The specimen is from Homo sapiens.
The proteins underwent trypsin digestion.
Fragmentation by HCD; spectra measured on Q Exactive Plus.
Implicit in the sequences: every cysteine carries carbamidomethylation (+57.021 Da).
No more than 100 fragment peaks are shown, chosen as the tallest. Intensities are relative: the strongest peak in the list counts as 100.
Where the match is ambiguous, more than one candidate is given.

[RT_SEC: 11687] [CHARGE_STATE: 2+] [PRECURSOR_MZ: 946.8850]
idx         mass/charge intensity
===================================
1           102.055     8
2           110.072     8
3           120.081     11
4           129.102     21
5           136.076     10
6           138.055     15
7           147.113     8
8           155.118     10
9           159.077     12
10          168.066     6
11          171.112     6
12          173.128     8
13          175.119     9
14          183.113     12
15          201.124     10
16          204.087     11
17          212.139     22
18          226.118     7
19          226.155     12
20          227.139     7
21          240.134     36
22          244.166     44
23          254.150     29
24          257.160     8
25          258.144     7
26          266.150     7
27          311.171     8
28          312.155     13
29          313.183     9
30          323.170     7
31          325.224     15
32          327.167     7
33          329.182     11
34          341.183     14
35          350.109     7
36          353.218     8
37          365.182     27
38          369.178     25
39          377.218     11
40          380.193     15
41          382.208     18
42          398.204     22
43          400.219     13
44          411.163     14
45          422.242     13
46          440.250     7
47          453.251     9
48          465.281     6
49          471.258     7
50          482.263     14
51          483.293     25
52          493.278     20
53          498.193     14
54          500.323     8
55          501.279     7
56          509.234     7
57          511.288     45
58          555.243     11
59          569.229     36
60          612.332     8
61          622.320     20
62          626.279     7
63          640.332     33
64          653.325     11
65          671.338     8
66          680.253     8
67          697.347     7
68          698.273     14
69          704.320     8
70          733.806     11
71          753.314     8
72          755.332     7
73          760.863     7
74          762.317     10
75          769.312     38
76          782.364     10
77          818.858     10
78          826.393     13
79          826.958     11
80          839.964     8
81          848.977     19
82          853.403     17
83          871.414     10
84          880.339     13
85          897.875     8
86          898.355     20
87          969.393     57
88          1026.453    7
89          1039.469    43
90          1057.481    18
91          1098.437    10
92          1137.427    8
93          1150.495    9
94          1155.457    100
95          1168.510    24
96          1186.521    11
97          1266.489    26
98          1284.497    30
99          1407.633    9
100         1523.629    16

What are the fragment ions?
{"y1 +K": 147.113, "y2 +P": 244.166, "y3 +S[Phospho]": 411.163, "y4 +S": 498.193, "y5 +A": 569.229, "y6 +E": 698.273, "y7 +A": 769.312, "y8 +E": 898.355, "y9 +A": 969.393, "y10 +E": 1098.437, "y11 +G": 1155.457, "y12 +E": 1284.497, "b2 +AS": 159.077, "b4 +LG": 329.182, "y1-H2O": 129.102, "y2-H2O": 226.155, "y2-NH3": 227.139, "y3-H3PO4": 313.183, "y4-H3PO4": 400.219, "y5-H3PO4": 471.258, "y7-H3PO4": 671.338, "y8-H2O": 880.339, "y9-H3PO4": 871.414, "y11-H3PO4": 1057.481, "y12-H3PO4": 1186.521, "y12-H2O": 1266.489, "y14-H3PO4++": 733.806, "y15-H3PO4": 1523.629, "y15-H3PO4++": 762.317, "y16-H3PO4++": 818.858, "b3-H2O": 254.150, "b4-H2O": 311.171, "b5-H3PO4": 398.204, "b6-H3PO4": 511.288, "b7-H3PO4": 640.332, "b8-H3PO4": 697.347, "b9-H3PO4": 826.393, "int LG": 171.112, "int SL-CO": 173.128, "int SL-H2O": 183.113, "int SL": 201.124, "int SLG-H2O": 240.134, "int SLG": 258.144, "E immonium": 102.055}

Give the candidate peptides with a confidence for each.
ASLGS[Phospho]LEGEAEAEASS[Phospho]PK, 0.99

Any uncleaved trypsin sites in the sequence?
No missed cleavages.

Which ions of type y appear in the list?
y1, y2, y3, y4, y5, y6, y7, y8, y9, y10, y11 and y12.

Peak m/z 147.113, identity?
What appears at m/z 147.113 is y1, namely the last residue (K), charge 1+.